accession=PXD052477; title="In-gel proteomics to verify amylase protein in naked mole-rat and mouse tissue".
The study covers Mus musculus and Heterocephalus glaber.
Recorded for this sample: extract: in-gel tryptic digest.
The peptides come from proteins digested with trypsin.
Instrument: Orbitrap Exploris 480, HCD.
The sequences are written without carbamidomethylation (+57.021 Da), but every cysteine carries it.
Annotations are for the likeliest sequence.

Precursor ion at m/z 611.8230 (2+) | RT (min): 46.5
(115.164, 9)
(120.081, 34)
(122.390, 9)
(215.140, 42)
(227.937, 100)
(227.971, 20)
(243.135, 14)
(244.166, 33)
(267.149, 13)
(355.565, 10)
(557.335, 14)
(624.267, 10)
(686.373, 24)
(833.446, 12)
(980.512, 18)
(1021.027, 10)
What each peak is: 215.14 = a2 | 120.08 = immonium F | 244.17 = y2 | 686.37 = y6 | 980.51 = y8 | 243.14 = b2 | 557.34 = y5 | 833.45 = y7
Candidate sequences:
- EIFFEAELPK | 0.99
Modifications: none | Intensity explained: 52% | Cleavages seen: 5 of 9 | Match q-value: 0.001 | Order not shown by the fragments: E1-I2, A6-L8, P9-K10